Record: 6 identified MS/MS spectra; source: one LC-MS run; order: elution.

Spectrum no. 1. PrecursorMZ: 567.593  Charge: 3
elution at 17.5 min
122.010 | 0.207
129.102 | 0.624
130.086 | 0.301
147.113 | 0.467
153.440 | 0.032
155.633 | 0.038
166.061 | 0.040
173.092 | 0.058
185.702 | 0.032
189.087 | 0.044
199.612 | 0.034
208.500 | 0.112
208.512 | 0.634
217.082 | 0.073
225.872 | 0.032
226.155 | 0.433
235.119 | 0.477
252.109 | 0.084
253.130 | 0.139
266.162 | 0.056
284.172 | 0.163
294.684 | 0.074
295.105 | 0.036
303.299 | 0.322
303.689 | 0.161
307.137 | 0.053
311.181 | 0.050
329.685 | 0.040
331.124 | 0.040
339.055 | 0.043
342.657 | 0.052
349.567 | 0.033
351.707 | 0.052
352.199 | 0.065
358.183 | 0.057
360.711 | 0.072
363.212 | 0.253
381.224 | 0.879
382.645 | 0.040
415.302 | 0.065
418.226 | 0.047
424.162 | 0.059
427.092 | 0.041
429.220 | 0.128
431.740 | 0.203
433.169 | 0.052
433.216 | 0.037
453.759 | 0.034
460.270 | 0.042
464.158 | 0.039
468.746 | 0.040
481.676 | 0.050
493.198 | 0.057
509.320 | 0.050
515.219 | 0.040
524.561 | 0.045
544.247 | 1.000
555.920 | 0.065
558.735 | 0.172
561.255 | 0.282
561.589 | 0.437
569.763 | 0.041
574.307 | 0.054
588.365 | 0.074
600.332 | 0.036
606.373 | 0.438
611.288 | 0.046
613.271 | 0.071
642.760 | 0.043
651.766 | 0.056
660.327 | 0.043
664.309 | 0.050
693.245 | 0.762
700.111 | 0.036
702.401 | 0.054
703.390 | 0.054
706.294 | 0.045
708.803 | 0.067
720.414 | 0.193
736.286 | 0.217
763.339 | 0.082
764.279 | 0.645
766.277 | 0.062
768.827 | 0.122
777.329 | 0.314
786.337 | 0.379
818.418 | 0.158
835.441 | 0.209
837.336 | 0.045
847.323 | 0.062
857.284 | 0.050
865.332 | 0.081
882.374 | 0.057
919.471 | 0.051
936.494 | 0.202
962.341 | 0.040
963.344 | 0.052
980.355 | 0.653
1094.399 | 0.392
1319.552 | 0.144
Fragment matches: {"y1+": 147.11, "y2+": 284.17, "y3+": 381.22, "y4+": 509.32, "y5+": 606.37, "y5++": 303.69, "y6+": 720.41, "y6++": 360.71, "y7+": 835.44, "y7++": 418.23, "y8+": 936.49, "y8++": 468.75, "b3+": 358.18, "b4+": 429.22, "b5+": 544.25, "b6+": 693.25, "b7+": 764.28, "b7++": 382.65, "b8+": 865.33, "b8++": 433.17, "b9+": 980.36, "b10+": 1094.40, "b12+": 1319.55, "b13++": 708.80, "b14++": 777.33, "y1-H2O+": 129.10, "y1-NH3+": 130.09, "y2-H2O+": 266.16, "y3-H2O+": 363.21, "y6-NH3+": 703.39, "y6-NH3++": 352.20, "y7-NH3+": 818.42, "y8-NH3+": 919.47, "y10-H2O++": 569.76, "b8-H2O+": 847.32, "b8-H2O++": 424.16, "b9-H2O+": 962.34, "b9-H2O++": 481.68, "b12-NH3++": 651.77, "a7+": 736.29, "a8+": 837.34, "precursor-H2O+++": 561.26, "precursor-NH3+++": 561.59, "int. AT": 173.09, "int. TD-CO": 189.09, "int. TD": 217.08, "int. PK": 226.16, "int. PH": 235.12, "int. TDN": 331.12, "int. PKPH": 460.27, "b9-H2O+ iso1": 963.34}
Leading candidate: RNSADC[Methylthio]ATDNPKPHK picked at isotope +1
Confidence: firm, 99%
Molecular formula: C67H110N24O24S2 | Cleavages seen: 12 of 14 | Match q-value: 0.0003 | Species: Mus musculus

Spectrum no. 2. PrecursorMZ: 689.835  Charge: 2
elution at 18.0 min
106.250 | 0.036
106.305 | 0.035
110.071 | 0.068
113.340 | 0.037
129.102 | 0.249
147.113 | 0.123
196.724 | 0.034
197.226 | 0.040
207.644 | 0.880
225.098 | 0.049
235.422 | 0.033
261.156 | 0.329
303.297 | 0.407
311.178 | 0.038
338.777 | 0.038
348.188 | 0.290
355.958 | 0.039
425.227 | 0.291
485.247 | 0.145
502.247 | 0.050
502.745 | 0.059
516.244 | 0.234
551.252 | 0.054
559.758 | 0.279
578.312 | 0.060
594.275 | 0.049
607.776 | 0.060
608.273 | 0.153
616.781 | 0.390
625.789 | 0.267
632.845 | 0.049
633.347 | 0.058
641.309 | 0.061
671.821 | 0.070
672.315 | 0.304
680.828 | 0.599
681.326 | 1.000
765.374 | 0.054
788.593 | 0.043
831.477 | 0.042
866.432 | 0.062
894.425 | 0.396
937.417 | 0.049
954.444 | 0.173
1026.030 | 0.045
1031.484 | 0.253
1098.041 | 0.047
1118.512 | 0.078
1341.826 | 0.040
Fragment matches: {"y1+": 147.11, "y2+": 261.16, "y3+": 348.19, "y4+": 485.25, "y8+": 954.44, "y12++": 641.31, "b5+": 425.23, "b8+": 765.37, "b9+": 894.43, "b10+": 1031.48, "b10++": 516.24, "b11+": 1118.51, "b11++": 559.76, "b12++": 616.78, "y1-H2O+": 129.10, "y8-NH3+": 937.42, "b11-NH3++": 551.25, "b12-H2O++": 607.78, "b12-NH3++": 608.27, "a9+": 866.43, "precursor-H2O++": 680.83, "precursor-NH3++": 681.33, "int. HS": 225.10, "imm H": 110.07}
Leading candidate: PGGGRPGWEHSNK
Confidence: firm, 99%
Molecular formula: C59H87N21O18 | Cleavages seen: 7 of 12 | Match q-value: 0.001 | Species: Mus musculus

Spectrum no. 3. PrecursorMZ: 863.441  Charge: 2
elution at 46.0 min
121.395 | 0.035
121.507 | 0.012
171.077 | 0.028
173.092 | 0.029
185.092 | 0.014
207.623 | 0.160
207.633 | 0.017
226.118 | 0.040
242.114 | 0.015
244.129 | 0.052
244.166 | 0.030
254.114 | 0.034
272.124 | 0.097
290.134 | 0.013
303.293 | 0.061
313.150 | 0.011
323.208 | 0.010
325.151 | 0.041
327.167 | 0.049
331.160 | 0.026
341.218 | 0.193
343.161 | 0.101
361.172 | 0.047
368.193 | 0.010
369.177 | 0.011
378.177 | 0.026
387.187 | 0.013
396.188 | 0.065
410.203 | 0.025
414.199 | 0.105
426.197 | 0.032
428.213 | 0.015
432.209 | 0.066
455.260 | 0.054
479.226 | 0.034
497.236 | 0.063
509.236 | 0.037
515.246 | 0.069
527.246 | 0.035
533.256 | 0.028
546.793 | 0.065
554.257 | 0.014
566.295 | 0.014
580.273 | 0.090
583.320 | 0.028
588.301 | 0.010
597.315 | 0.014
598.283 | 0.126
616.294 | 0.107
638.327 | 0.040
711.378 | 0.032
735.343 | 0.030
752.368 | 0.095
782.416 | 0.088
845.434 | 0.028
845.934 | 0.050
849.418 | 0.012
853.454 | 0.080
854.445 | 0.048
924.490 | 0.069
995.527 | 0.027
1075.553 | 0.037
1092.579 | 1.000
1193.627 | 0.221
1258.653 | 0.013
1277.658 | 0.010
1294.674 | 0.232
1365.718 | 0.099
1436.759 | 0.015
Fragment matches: {"y2+": 244.17, "y3+": 341.22, "y4+": 455.26, "y5+": 583.32, "y6+": 711.38, "y7+": 782.42, "y8+": 853.45, "y9+": 924.49, "y10+": 995.53, "y11+": 1092.58, "y11++": 546.79, "y12+": 1193.63, "y12++": 597.32, "y13+": 1294.67, "y14+": 1365.72, "y15+": 1436.76, "b3+": 290.13, "b4+": 361.17, "b5+": 432.21, "b6+": 533.26, "y3-H2O+": 323.21, "y5-NH3+": 566.30, "y11-NH3+": 1075.55, "y13-NH3+": 1277.66, "b2-H2O+": 171.08, "b3-H2O+": 272.12, "b4-H2O+": 343.16, "b5-H2O+": 414.20, "b6-H2O+": 515.25, "b7-H2O+": 616.29, "int. TA": 173.09, "int. TAA-H2O": 226.12, "int. TAA": 244.13, "int. STAA": 331.16}
Leading candidate: TSTAATTPAAAAQQNPPK
Confidence: firm, 99%
Molecular formula: C72H120N22O27 | Cleavages seen: 14 of 17 | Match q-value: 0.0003 | Species: Mus musculus

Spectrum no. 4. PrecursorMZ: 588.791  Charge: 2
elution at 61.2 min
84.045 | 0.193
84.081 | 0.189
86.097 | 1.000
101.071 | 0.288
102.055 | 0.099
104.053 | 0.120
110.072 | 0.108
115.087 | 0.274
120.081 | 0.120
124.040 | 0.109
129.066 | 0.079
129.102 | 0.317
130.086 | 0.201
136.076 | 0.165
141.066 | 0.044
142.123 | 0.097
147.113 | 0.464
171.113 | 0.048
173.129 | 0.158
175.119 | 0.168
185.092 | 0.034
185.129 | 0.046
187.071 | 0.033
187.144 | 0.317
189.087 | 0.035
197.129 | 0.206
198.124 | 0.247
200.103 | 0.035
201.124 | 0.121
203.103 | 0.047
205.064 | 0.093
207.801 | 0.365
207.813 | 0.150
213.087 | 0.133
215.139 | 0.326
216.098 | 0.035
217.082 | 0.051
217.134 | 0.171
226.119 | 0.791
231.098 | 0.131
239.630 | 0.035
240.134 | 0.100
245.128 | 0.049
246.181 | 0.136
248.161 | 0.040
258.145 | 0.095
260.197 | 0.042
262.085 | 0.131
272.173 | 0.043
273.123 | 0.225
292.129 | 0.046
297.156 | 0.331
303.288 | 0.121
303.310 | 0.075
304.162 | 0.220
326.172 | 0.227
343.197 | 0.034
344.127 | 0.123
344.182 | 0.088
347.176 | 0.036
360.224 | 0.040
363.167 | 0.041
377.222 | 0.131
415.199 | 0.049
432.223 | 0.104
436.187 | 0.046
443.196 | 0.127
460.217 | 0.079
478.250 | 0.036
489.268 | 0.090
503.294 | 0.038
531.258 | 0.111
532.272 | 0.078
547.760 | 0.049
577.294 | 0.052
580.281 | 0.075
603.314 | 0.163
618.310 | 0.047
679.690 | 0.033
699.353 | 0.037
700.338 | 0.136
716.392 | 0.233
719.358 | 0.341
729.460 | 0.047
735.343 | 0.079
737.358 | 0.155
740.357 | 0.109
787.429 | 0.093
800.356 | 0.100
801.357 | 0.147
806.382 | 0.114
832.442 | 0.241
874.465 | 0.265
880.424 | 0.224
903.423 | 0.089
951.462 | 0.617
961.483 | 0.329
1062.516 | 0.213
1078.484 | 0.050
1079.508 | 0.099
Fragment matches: {"y1+": 147.11, "y2+": 246.18, "y3+": 377.22, "y7+": 880.42, "y8+": 951.46, "b2+": 226.12, "b3+": 297.16, "b4+": 460.22, "b7+": 800.36, "y1-H2O+": 129.10, "y1-NH3+": 130.09, "y6-H2O+": 699.35, "y6-NH3+": 700.34, "y9-H2O++": 531.26, "b4-NH3+": 443.20, "a2+": 198.12, "a4+": 432.22, "precursor-NH3++": 580.28, "int. PDM": 344.13, "int. QAY": 363.17, "imm Q-NH3": 84.05, "imm K-NH3": 84.08, "imm Q": 101.07, "imm M": 104.05, "imm Y": 136.08}
Leading candidate: PQAYQPDMVK
Confidence: firm, 99%
Molecular formula: C52H81N13O16S | Cleavages seen: 6 of 9 | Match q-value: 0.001 | Species: Mus musculus

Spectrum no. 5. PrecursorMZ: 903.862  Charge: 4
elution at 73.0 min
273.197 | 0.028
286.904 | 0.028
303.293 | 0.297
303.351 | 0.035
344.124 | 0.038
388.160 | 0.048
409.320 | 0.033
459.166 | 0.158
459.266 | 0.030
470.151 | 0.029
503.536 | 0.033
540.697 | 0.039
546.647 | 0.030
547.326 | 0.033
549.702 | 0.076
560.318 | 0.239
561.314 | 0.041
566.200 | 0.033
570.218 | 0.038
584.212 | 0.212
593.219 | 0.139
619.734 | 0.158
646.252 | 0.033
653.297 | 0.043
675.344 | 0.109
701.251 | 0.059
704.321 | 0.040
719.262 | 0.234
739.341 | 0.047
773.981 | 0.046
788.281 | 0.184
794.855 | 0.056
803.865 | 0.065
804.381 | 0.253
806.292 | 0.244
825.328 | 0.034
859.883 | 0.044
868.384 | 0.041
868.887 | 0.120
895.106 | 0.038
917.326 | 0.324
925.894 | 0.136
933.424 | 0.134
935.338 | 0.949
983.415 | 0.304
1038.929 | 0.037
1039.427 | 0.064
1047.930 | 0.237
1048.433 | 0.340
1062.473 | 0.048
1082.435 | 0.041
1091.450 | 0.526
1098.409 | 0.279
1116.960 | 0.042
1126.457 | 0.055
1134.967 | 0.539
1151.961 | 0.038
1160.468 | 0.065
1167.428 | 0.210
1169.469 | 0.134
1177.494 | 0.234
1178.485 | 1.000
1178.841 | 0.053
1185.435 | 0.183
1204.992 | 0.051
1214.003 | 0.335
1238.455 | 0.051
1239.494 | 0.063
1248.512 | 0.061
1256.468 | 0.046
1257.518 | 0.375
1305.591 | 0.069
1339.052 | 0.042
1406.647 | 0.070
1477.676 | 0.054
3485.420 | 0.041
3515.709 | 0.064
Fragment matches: {"y4+": 459.27, "y5+": 560.32, "y6+": 675.34, "y7+": 804.38, "y8+": 933.42, "y9+": 1062.47, "y10+": 1177.49, "y11+": 1305.59, "y11++": 653.30, "y12+": 1406.65, "y13+": 1477.68, "y13++": 739.34, "y14++": 803.87, "y15++": 868.38, "y16++": 925.89, "y17++": 983.42, "y18++": 1047.93, "y19++": 1091.45, "y20++": 1134.97, "y21++": 1178.49, "y22++": 1214.00, "y23++": 1257.52, "y24++": 1339.05, "b3+": 388.16, "b6+": 719.26, "b7+": 806.29, "b8+": 935.34, "b9+": 1098.41, "b9++": 549.70, "b10+": 1185.44, "b10++": 593.22, "b11+": 1256.47, "y10-NH3+": 1160.47, "y14-H2O++": 794.86, "y15-NH3++": 859.88, "y18-H2O++": 1038.93, "y18-NH3++": 1039.43, "y19-H2O++": 1082.44, "y20-NH3++": 1126.46, "y21-H2O++": 1169.47, "y22-H2O++": 1204.99, "y23-H2O++": 1248.51, "b6-H2O+": 701.25, "b7-H2O+": 788.28, "b8-H2O+": 917.33, "b8-H2O++": 459.17, "b9-H2O++": 540.70, "b10-H2O+": 1167.43, "b10-H2O++": 584.21, "b11-H2O+": 1238.46, "b11-H2O++": 619.73, "y15++ iso1": 868.89, "y18++ iso1": 1048.43}
Leading candidate: SHYDSESEYSASSSEDDEEATKDEEEDTNVAR picked at isotope +1
Confidence: firm, 99%
Molecular formula: C143H211N39O71 | Cleavages seen: 24 of 31 | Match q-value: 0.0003 | Species: Mus musculus

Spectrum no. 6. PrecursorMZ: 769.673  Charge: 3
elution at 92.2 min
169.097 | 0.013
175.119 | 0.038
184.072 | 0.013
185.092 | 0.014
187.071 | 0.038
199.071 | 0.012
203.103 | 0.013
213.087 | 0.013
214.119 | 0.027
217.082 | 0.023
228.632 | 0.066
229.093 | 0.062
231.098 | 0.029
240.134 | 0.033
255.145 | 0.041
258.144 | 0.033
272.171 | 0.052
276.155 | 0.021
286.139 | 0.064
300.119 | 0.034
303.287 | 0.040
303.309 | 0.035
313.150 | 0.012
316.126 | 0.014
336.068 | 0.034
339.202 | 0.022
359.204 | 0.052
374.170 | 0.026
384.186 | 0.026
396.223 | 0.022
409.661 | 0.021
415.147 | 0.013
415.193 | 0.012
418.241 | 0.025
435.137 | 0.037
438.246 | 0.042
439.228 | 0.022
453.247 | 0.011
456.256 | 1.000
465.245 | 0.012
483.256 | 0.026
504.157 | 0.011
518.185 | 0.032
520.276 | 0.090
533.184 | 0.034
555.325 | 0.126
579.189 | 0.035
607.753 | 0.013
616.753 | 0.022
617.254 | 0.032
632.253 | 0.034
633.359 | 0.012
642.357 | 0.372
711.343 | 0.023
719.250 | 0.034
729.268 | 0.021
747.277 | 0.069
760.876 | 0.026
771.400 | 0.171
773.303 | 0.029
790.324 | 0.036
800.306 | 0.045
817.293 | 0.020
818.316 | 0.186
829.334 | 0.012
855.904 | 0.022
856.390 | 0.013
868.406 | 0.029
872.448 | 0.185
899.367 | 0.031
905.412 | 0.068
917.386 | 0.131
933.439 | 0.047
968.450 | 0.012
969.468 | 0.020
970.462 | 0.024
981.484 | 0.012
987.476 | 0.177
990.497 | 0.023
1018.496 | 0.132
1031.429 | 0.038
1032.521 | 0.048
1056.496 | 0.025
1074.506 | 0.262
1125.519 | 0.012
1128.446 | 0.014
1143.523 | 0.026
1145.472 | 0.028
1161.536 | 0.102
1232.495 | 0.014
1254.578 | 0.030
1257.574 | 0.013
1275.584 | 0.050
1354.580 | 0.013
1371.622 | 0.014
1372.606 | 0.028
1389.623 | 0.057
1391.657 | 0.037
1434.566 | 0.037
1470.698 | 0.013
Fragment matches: {"y1+": 175.12, "y2+": 272.17, "y3+": 359.20, "y4+": 456.26, "y4++": 228.63, "y5+": 555.33, "y6+": 642.36, "y7+": 771.40, "y8+": 872.45, "y9+": 987.48, "y10+": 1074.51, "y11+": 1161.54, "y12+": 1275.58, "y13+": 1389.62, "b3+": 286.14, "b4+": 435.14, "b6+": 579.19, "b8+": 747.28, "b9+": 818.32, "b10+": 917.39, "b11+": 1031.43, "b12+": 1145.47, "b13+": 1232.50, "b15+": 1434.57, "y2-NH3+": 255.15, "y4-H2O+": 438.25, "y4-NH3+": 439.23, "y9-H2O+": 969.47, "y10-H2O+": 1056.50, "y11-H2O+": 1143.52, "y12-H2O+": 1257.57, "y13-H2O+": 1371.62, "y13-NH3+": 1372.61, "y17-NH3++": 855.90, "b5-H2O+": 504.16, "b8-H2O+": 729.27, "b9-H2O+": 800.31, "b10-H2O+": 899.37, "b12-NH3+": 1128.45, "a3+": 258.14, "a9+": 790.32, "int. PA": 169.10, "int. PS": 185.09, "int. GE": 187.07, "int. DT-H2O": 199.07, "int. TE-CO": 203.10, "int. TE-H2O": 213.09, "int. VN": 214.12, "int. DT": 217.08, "int. NN": 229.09, "int. TE": 231.10, "int. PAA": 240.13, "int. SGPA": 313.15, "int. NNS": 316.13, "int. GEC[Methylthio]": 336.07, "int. PAAV": 339.20, "int. VNNS": 415.19, "int. PAAVN": 453.25}
Leading candidate: VGEC[Methylthio]SGPAAVNNSSDTESVPSPR picked at isotope +1
Confidence: firm, 99%
Molecular formula: C91H148N28O38S2 | Cleavages seen: 18 of 22 | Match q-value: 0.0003 | Species: Mus musculus

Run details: The sample was prepared from Mus musculus. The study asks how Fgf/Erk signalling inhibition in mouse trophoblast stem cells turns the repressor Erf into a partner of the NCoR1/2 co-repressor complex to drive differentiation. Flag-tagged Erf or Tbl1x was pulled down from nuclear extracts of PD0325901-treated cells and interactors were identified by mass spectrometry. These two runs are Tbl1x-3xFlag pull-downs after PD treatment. Sample details: strain: TSGFP trophoblast stem cell line; material: trophoblast stem cells; genotype: Tbl1x-3xFlag overexpression; treatment: PD0325901; dose: 3 µM; extract: anti-FLAG co-immunoprecipitation of nuclear extract, on-bead digest; method: Q Exactive HF. Proteins were cut into peptides with trypsin. How were the ions fragmented? By HCD.